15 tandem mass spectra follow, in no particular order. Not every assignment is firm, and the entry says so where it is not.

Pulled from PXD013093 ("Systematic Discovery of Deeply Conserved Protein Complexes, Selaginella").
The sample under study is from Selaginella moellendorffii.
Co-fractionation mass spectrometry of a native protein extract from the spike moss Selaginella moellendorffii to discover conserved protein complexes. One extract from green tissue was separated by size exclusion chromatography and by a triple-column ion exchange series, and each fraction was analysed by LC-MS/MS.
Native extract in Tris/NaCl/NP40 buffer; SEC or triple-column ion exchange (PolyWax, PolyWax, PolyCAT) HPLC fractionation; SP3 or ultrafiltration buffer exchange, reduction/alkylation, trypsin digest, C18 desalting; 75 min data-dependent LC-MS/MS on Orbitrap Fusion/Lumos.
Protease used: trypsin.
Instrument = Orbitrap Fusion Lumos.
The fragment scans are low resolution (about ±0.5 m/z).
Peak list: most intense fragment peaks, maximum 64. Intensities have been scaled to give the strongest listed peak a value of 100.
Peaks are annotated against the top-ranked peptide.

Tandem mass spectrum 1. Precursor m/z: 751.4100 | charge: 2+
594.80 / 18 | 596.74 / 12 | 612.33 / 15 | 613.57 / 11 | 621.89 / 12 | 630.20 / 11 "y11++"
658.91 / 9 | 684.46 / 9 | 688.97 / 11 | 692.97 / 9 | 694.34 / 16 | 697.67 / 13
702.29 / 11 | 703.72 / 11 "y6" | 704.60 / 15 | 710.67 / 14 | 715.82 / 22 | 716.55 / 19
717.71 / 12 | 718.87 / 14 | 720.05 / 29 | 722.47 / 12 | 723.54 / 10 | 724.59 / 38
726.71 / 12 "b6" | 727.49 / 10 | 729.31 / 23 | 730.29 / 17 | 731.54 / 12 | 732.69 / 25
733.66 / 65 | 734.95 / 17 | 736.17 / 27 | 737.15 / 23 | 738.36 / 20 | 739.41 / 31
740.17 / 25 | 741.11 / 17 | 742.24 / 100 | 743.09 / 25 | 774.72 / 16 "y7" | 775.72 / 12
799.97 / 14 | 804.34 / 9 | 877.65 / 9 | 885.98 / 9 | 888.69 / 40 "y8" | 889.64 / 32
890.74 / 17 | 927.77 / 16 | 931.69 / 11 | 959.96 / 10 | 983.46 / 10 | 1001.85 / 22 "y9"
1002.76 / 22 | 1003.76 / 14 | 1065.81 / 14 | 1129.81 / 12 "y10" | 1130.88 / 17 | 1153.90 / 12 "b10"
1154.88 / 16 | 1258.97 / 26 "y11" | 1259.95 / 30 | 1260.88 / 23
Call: IQEQLNAQEVTVK picked at isotope +2
Assignment confidence: probable

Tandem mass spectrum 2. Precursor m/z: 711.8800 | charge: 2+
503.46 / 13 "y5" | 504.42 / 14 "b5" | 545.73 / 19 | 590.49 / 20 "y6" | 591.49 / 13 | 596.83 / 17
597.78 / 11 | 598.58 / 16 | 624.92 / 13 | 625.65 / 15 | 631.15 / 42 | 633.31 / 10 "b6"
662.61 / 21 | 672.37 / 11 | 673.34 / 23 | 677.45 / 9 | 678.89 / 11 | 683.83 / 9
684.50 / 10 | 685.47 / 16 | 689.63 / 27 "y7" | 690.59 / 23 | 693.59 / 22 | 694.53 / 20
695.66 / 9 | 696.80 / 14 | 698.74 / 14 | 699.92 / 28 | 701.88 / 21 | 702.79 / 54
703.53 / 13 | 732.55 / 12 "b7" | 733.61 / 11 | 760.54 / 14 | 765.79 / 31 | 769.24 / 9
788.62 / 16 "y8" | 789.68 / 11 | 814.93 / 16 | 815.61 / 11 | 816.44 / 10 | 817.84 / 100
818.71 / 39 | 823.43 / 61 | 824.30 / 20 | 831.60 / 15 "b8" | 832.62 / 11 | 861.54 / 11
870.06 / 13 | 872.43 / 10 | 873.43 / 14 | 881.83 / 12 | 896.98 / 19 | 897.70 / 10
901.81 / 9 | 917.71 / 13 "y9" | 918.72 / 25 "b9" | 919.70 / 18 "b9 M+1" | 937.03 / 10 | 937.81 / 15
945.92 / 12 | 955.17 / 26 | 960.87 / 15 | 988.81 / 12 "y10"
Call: SPFTAEVVSGASLR picked at isotope +2
Assignment confidence: secure

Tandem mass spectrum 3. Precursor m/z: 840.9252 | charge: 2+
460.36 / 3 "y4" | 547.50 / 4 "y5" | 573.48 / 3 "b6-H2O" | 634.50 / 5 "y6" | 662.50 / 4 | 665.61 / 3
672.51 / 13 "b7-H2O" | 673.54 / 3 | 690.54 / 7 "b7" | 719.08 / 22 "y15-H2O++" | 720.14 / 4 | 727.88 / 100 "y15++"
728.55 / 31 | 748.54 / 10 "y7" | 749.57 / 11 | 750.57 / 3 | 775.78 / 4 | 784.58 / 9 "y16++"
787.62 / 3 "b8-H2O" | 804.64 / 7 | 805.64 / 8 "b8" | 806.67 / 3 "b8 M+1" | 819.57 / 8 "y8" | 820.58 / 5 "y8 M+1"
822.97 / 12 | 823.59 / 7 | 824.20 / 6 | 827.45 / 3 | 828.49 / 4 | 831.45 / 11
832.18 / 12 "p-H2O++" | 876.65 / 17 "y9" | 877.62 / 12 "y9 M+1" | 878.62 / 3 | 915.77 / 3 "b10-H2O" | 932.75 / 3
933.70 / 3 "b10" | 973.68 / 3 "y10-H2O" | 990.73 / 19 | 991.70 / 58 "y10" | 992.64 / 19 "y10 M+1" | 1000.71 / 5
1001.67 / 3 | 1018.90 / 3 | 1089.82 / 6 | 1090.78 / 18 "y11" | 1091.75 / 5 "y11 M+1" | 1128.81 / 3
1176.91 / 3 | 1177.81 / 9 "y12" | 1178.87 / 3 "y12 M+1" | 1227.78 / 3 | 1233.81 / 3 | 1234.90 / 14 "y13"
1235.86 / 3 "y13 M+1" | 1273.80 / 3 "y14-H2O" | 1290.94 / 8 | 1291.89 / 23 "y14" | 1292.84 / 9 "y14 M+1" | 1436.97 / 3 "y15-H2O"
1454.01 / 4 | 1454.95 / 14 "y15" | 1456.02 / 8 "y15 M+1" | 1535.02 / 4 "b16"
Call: IIYGGSVN(deam)GANSSELAK
Assignment confidence: probable

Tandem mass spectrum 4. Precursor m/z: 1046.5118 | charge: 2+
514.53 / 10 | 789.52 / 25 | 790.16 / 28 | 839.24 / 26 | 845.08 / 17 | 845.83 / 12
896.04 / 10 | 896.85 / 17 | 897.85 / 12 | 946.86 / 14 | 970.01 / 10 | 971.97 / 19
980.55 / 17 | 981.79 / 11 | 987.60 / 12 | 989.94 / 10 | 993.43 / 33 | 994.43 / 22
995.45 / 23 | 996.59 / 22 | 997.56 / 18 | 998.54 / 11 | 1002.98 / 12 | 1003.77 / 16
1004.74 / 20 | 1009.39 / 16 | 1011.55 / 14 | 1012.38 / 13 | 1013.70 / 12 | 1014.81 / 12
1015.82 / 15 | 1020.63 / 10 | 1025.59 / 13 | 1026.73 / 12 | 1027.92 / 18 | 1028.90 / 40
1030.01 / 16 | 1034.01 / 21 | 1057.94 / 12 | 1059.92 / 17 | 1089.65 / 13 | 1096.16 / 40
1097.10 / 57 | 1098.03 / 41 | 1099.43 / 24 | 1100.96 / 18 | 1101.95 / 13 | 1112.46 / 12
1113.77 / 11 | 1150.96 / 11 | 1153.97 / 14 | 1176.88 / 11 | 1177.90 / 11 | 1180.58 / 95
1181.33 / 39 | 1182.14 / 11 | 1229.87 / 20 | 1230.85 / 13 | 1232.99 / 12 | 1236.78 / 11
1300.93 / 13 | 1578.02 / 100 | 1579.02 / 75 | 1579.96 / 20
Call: no reliable match

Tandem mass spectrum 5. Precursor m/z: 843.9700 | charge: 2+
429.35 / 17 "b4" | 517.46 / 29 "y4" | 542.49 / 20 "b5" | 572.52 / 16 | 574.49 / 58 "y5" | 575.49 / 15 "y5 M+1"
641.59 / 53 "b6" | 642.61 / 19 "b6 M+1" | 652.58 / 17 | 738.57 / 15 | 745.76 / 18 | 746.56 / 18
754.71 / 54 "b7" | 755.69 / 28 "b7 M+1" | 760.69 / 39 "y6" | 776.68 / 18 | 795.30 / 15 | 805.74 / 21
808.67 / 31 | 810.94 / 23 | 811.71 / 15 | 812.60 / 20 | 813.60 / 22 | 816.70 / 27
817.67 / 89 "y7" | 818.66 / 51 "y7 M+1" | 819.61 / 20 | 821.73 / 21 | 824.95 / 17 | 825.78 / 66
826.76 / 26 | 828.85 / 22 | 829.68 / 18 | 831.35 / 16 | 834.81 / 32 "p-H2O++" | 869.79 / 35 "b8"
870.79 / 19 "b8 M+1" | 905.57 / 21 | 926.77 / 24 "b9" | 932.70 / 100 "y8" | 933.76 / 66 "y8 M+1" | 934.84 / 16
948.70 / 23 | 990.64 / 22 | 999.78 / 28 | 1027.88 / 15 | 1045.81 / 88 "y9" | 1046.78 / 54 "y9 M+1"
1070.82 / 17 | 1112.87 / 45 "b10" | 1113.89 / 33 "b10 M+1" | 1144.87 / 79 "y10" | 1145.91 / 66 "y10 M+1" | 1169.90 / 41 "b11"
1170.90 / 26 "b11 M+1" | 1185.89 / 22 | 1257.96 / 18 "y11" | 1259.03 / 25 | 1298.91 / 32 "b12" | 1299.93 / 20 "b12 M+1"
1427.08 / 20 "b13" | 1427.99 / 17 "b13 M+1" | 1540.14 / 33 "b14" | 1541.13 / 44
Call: ILAMIVLDGWGEQIK picked at isotope +1
Assignment confidence: secure

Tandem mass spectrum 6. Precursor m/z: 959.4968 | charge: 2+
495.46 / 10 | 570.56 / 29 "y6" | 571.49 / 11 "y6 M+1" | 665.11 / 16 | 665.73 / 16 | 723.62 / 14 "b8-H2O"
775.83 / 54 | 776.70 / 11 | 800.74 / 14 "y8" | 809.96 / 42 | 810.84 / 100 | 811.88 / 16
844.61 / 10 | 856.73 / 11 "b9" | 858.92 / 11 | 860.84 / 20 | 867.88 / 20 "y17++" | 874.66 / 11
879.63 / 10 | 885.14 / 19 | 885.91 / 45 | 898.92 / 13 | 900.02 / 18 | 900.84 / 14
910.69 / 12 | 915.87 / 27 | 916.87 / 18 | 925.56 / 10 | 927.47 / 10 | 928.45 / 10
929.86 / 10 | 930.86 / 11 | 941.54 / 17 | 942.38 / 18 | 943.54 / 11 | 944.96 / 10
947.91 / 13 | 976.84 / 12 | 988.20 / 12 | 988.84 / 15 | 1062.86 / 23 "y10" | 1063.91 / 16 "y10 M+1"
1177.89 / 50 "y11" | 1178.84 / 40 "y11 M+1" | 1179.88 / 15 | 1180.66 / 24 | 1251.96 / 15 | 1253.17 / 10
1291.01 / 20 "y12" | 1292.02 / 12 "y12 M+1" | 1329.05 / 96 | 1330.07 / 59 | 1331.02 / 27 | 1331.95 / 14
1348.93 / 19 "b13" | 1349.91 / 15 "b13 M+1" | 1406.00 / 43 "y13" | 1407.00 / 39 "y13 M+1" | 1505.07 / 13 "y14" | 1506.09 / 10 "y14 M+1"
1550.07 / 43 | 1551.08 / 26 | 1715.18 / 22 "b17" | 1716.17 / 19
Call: ALAGTVDIDFDTEPIGVGK
Assignment confidence: secure

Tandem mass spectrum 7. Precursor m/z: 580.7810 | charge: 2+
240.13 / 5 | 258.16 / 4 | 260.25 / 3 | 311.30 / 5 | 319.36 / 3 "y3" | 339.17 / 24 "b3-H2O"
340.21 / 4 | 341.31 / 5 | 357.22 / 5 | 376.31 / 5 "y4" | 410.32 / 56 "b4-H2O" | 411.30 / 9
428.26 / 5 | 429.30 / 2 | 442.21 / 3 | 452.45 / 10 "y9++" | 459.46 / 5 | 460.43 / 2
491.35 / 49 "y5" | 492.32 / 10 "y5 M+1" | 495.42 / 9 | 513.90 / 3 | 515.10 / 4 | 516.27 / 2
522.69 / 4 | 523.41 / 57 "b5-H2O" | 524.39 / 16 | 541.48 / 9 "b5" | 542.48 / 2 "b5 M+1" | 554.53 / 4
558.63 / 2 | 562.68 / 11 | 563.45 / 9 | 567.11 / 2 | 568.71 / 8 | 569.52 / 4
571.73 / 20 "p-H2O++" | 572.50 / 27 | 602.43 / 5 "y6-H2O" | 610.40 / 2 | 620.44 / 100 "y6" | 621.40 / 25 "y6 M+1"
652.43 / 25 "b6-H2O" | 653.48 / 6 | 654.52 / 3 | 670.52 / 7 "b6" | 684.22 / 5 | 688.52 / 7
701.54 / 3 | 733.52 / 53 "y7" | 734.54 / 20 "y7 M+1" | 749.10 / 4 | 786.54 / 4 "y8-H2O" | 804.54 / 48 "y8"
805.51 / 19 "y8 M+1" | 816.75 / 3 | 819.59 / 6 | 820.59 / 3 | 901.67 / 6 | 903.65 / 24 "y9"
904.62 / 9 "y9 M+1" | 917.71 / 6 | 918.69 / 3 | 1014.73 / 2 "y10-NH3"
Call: EQVALEN(deam)GGSR
Assignment confidence: secure

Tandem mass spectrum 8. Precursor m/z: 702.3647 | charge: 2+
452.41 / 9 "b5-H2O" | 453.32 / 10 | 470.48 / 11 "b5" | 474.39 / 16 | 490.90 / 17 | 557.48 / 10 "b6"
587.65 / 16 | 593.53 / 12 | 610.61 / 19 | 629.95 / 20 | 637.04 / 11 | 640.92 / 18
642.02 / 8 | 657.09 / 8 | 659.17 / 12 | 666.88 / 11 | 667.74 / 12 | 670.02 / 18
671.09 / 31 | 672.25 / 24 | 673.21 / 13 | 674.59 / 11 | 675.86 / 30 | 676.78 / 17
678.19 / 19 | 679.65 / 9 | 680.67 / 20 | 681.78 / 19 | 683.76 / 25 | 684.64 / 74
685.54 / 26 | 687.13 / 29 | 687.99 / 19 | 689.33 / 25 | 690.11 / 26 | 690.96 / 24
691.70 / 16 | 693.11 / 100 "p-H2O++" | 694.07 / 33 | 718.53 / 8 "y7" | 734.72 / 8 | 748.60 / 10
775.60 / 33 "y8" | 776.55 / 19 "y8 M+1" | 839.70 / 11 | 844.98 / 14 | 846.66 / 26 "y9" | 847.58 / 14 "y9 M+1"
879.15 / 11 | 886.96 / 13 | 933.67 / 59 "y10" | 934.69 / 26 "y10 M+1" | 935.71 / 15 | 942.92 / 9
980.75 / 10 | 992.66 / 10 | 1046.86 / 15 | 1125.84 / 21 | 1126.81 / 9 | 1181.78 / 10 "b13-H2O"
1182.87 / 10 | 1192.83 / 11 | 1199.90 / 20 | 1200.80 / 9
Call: AIATISAGNDDAVGK picked at isotope +1
Assignment confidence: probable

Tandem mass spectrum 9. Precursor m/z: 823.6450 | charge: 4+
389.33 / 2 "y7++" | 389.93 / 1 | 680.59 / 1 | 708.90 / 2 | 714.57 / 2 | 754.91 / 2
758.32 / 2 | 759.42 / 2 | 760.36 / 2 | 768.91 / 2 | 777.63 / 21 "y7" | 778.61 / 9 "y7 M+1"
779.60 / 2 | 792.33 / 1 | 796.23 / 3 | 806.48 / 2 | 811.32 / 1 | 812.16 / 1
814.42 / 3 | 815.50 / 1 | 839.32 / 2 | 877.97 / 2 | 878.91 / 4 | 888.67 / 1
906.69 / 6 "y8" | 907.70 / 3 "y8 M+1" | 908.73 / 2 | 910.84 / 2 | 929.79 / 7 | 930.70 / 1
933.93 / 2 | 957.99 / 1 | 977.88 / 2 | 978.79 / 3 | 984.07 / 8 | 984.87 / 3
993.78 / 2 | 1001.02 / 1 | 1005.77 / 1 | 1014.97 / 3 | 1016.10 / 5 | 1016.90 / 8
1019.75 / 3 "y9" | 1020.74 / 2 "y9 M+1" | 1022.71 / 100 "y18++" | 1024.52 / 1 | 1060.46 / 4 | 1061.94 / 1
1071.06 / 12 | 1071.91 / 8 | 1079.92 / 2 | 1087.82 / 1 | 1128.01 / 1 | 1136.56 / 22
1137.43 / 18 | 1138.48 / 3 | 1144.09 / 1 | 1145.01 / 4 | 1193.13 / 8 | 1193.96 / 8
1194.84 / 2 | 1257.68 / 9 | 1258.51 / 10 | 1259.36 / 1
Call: LIDYGFHAPTMSWPVHGTLM(ox)IEPTESESK picked at isotope +2
Assignment confidence: uncertain
Lower-ranked matches: LIDYGFHAPTM(ox)SWPVHGTLMIEPTESESK picked at isotope +2 - outside chance
The doubt is over which residue is modified.

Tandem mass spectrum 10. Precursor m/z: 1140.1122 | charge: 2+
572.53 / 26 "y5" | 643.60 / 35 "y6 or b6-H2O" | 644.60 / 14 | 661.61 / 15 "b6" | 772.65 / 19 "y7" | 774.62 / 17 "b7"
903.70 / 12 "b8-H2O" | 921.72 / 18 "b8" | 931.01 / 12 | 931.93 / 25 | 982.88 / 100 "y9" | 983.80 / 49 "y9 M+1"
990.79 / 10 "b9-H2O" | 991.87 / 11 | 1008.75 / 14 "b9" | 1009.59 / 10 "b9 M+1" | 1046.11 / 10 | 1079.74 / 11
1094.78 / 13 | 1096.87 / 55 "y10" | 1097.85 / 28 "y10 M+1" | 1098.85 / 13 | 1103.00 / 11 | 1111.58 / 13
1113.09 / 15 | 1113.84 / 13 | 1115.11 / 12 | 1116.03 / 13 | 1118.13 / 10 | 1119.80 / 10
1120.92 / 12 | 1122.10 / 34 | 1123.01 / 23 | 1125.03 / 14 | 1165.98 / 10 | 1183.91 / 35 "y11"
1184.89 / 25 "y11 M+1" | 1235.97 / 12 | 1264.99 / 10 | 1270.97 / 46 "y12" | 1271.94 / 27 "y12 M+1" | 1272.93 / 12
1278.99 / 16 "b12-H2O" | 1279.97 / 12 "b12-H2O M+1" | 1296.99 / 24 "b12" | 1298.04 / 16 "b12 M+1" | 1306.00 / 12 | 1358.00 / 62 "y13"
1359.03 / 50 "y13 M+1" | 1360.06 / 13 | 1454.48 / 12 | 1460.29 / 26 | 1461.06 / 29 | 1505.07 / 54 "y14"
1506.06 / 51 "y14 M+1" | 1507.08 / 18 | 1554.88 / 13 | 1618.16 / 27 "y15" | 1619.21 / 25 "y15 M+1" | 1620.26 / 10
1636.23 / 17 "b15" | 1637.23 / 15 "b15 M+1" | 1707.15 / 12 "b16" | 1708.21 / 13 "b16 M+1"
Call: LESAFLLFSSSNPLEAGNLIR picked at isotope +1
Assignment confidence: secure

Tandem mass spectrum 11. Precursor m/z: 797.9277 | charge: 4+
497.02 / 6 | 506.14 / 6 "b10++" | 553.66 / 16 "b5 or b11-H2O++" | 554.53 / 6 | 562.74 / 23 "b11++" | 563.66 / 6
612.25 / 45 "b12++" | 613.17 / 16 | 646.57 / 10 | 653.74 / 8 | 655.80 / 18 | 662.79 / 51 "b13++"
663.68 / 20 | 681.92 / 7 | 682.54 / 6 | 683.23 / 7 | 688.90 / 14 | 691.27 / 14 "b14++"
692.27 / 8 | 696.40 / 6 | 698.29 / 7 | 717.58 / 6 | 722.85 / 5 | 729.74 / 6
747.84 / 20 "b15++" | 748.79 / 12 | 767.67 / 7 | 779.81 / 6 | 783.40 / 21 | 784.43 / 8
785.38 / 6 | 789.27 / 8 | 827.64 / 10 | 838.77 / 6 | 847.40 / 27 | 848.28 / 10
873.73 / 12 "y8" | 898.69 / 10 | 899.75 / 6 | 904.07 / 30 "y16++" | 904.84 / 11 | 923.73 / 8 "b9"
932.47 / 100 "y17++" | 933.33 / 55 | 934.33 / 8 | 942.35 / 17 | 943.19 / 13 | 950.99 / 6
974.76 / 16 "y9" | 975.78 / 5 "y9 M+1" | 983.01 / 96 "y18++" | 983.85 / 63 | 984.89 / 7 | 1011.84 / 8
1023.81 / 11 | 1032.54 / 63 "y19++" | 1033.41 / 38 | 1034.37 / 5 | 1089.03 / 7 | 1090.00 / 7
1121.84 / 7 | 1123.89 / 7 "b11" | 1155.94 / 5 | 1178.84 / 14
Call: KSHAEGLLSSLVTGLQDFQ(deam)TVTDKESVAPK picked at isotope +2
Assignment confidence: uncertain
Lower-ranked matches: KSHAEGLLSSLVTGLQ(deam)DFQTVTDKESVAPK picked at isotope +2 - outside chance

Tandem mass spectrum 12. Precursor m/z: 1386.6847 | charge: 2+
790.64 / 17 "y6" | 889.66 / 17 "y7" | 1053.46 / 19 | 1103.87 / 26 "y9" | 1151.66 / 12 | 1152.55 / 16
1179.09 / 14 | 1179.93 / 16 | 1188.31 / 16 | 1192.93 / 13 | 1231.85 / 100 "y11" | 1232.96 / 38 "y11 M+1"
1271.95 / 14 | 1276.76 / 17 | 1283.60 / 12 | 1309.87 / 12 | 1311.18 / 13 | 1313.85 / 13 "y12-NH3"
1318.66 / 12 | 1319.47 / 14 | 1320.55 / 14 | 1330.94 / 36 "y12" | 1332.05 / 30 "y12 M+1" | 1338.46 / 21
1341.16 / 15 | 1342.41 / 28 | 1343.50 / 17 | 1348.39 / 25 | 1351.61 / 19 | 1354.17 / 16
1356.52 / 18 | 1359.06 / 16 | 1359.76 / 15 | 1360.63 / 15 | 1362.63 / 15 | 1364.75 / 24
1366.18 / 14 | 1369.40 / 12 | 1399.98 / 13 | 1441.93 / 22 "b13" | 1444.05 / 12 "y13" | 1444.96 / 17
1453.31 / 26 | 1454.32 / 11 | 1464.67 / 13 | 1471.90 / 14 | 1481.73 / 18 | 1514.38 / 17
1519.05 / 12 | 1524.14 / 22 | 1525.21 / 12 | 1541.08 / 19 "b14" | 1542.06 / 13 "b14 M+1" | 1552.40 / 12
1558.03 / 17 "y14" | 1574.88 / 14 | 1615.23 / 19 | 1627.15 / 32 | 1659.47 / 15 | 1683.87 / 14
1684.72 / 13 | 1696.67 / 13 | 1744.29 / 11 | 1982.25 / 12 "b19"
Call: DVMDIVQNLEGNIVGADVVEFNPQR picked at isotope +1
Assignment confidence: uncertain
Lower-ranked matches: DVMDIVQN(deam)LEGNIVGADVVEFNPQR - outside chance
A deamidated peptide is hard to tell from a heavier isotope of the unmodified one.

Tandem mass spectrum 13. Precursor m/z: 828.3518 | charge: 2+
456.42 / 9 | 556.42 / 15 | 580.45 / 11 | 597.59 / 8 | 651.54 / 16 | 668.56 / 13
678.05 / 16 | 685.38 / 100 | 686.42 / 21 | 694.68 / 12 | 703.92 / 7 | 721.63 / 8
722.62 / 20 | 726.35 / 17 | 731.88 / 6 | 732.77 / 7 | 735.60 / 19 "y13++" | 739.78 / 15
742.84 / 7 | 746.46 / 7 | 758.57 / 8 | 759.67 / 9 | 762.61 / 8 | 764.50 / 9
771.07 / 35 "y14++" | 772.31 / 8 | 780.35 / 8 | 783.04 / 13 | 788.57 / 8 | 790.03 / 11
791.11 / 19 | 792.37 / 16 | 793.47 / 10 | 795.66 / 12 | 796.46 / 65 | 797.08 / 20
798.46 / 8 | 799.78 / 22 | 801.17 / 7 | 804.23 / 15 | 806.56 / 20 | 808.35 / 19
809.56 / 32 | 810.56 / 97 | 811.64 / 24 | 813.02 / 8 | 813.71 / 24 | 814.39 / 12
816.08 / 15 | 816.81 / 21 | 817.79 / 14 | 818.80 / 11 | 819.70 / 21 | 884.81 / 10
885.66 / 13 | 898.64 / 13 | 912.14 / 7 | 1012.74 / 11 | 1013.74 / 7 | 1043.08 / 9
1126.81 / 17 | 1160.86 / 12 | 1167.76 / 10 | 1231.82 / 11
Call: N(deam)ATHAM(ox)DSTVEGSYR
Assignment confidence: favoured

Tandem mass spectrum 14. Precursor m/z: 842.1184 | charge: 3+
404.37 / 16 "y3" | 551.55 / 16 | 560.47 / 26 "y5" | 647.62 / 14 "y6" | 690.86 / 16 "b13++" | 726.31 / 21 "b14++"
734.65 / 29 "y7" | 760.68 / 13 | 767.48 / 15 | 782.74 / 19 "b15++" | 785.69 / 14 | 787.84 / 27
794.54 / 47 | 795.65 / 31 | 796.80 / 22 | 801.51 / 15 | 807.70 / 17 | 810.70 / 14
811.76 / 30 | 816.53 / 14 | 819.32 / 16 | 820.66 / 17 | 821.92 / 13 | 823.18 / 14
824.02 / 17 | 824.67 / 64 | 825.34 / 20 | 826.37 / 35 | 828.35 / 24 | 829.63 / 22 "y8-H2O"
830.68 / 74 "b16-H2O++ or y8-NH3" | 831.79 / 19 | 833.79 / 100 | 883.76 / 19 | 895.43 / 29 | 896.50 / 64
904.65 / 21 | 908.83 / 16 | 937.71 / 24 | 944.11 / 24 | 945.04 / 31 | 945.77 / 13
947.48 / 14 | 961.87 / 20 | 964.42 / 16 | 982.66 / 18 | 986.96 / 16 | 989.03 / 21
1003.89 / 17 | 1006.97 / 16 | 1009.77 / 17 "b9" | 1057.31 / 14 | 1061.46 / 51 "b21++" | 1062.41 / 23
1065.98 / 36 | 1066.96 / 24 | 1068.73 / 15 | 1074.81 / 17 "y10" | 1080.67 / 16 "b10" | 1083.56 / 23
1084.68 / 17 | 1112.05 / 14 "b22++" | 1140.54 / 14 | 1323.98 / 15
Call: QDLPELVTLAEIGAINLSSGVTQR
Assignment confidence: uncertain

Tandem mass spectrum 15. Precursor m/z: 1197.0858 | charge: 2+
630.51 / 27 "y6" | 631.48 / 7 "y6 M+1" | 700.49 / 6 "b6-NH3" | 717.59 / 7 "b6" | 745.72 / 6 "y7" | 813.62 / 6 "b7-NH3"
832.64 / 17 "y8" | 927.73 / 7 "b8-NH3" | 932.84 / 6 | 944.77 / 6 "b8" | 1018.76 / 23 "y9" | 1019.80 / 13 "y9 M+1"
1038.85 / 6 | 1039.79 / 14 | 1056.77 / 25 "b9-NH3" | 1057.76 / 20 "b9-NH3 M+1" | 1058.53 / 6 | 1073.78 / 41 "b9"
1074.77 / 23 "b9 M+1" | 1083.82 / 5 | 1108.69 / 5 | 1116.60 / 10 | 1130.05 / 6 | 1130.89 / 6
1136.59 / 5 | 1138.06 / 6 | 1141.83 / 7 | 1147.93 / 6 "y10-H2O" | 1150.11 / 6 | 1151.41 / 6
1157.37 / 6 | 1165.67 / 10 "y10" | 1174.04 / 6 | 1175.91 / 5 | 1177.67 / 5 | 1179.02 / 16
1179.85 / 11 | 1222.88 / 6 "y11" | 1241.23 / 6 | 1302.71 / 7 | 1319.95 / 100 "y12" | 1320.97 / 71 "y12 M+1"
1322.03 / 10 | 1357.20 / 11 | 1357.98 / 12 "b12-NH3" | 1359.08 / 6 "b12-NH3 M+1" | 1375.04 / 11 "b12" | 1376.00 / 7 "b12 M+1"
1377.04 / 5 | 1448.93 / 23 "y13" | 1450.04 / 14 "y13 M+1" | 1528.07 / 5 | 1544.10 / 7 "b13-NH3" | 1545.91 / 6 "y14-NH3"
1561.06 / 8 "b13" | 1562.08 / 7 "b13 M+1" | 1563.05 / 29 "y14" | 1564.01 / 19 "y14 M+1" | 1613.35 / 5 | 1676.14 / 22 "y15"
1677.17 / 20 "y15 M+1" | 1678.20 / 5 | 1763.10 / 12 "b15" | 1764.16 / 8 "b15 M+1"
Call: NLFDNILNEPGFWSDPSSAIR picked at isotope +1
Assignment confidence: secure